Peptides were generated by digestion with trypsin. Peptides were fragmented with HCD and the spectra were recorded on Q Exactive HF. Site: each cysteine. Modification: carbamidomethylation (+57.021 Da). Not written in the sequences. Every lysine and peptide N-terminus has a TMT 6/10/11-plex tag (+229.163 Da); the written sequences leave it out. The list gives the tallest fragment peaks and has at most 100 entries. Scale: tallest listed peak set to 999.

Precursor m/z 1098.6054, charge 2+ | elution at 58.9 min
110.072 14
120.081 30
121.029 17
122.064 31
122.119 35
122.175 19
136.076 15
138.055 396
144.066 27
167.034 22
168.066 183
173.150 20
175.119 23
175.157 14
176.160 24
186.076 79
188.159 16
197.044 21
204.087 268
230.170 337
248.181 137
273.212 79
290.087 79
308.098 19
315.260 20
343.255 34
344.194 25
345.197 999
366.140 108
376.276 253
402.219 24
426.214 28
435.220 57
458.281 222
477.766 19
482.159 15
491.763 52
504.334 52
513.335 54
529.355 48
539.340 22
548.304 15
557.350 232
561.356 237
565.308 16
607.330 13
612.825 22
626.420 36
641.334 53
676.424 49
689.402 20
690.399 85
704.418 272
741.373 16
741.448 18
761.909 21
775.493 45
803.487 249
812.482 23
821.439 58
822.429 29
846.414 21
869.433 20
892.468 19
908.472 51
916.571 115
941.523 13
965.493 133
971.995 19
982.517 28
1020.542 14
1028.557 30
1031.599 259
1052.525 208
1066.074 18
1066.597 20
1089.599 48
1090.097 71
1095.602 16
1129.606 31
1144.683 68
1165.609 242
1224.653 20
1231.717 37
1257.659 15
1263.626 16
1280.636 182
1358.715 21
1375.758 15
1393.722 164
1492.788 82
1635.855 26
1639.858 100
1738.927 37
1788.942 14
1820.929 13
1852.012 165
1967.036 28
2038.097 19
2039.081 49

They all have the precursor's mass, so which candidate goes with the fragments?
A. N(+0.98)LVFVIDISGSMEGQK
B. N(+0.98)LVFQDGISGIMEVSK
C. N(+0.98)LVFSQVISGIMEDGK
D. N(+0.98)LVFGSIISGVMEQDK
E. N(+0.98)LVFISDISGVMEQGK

The answer is A. Matched fragment ions of the b and y series: 27 for A, 10 for B, 10 for C, 10 for D and 15 for E.

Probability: 99%
Identified fragments: 376.276 y1, 504.334 y2, 561.356 y3, 690.399 y4, 821.439 y5, 908.472 y6, 965.493 y7, 1052.525 y8, 1165.609 y9, 1280.636 y10, 1393.722 y11, 1492.788 y12, 1639.858 y13, 1738.927 y14, 1852.012 y15, 345.197 b1, 458.281 b2, 557.350 b3, 704.418 b4, 803.487 b5, 916.571 b6, 1031.599 b7, 1144.683 b8, 1231.717 b9, 1375.758 b11, 1635.855 b13, 1820.929 b15, 539.340 b3-H2O, 529.355 a3, 676.424 a4, 775.493 a5, 1089.599 precursor-H2O^2, 1090.097 precursor-NH3^2, 120.081 imm(F), 230.170 cleaved tag